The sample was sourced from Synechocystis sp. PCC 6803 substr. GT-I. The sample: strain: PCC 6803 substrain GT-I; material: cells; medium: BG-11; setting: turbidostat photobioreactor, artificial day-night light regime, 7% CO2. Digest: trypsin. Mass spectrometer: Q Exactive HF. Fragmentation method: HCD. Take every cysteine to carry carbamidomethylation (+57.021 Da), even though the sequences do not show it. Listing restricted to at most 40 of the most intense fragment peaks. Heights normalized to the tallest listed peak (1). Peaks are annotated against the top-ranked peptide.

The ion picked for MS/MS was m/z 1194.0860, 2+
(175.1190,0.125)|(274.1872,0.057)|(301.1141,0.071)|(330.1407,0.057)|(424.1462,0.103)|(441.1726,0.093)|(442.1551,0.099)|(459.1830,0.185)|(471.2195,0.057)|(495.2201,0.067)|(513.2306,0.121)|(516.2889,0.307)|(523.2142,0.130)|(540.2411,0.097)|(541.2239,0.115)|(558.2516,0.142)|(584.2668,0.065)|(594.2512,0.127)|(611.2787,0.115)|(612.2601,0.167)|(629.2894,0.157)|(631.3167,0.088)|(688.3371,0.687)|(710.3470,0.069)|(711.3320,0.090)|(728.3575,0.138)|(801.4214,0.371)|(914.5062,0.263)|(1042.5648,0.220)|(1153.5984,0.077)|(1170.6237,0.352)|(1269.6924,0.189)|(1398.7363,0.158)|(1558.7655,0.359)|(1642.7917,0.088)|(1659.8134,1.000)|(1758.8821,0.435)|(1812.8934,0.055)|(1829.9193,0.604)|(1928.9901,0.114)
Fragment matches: y1 +R 175.1190, y2 +V 274.1872, y4 +NQ 516.2889, y5 +D 631.3167, y6 +G 688.3371, y7 +L 801.4214, y8 +L 914.5062, y9 +Q 1042.5648, y10 +Q 1170.6237, y11 +V 1269.6924, y12 +E 1398.7363, y13 +C 1558.7655, y14 +T 1659.8134, y15 +V 1758.8821, y16 +A 1829.9193, y17 +V 1928.9901, b4 330.1407, b5 +E 459.1830, b6 +V 558.2516, b7 +A 629.2894, b8 +V 728.3575, y10-NH3 1153.5984, y14-NH3 1642.7917, y16-NH3 1812.8934, b5-H2O 441.1726, b5-NH3 442.1551, b6-H2O 540.2411, b6-NH3 541.2239, b7-H2O 611.2787, b7-NH3 612.2601, b8-H2O 710.3470, b8-NH3 711.3320, int. GNE 301.1141
Best match: SAGNEVAVTCEVQQLLGDNQVR [very high, 99%]
Modifications: only the fixed ones | Chemical formula: C97H163N31O37S | Monoisotopic mass: 2386.1547 Da | Precursor error: +1.2 ppm | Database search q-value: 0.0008 | Stretches of unproven order: S1-N4, N19-Q20